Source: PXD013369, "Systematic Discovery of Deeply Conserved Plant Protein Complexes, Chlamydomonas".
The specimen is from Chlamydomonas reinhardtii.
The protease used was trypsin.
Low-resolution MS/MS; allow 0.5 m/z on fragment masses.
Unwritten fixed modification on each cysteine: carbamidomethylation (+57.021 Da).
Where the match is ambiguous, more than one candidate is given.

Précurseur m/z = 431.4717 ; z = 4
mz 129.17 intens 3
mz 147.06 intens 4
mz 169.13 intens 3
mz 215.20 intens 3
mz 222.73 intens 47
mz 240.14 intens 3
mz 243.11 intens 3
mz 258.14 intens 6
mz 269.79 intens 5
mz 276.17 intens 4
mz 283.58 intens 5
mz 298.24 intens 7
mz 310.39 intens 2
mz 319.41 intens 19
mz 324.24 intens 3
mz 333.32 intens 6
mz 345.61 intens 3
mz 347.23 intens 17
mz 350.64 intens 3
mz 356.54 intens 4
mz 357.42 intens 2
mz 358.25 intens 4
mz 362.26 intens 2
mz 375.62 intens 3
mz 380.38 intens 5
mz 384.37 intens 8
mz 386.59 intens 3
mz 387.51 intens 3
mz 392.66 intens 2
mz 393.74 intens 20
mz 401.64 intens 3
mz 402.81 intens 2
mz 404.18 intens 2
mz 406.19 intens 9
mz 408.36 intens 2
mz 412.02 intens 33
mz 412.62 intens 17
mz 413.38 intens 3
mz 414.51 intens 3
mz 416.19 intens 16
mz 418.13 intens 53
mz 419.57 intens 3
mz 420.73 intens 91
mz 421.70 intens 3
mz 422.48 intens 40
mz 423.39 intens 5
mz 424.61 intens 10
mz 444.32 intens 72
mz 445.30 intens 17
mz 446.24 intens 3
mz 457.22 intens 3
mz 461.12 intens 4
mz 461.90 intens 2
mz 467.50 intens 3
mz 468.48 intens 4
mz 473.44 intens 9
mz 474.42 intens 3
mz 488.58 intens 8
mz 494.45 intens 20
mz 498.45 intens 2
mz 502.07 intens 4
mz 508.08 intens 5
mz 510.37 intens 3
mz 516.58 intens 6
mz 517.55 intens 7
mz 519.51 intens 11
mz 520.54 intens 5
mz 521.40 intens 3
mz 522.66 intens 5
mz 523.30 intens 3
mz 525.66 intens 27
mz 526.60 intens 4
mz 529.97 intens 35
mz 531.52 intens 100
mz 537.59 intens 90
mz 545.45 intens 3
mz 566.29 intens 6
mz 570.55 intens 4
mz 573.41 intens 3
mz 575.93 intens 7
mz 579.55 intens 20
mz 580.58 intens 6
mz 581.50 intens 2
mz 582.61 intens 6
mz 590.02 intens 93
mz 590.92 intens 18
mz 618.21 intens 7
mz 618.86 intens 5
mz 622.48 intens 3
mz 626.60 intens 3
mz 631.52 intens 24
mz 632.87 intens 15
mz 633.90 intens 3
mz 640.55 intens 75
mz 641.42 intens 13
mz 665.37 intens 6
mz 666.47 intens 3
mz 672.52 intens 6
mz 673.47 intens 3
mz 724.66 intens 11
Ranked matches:
  LEHGEVIRDETPAEK (confidence 0.99)
Mods: none
Matched intensity: 46%
Cleavages seen: 11 of 14
Organism: Chlamydomonas reinhardtii
Neutral mass: 1721.858 Da
Stretches of unproven order: H3-E5, R8-D9
Ions assigned:
147.06  y1
222.73  y4^2+
243.11  b2
276.17  y2
347.23  y3
393.74  b10^3+
444.32  y4
445.30  y4 13C
473.44  y8^2+
494.45  y13^3+
525.66  b9^2+
529.97  y9^2+
537.59  y14^3+
566.29  b5
579.55  y10^2+
590.02  b10^2+
631.52  b11-H2O^2+
640.55  b11^2+
665.37  b6
724.66  b13^2+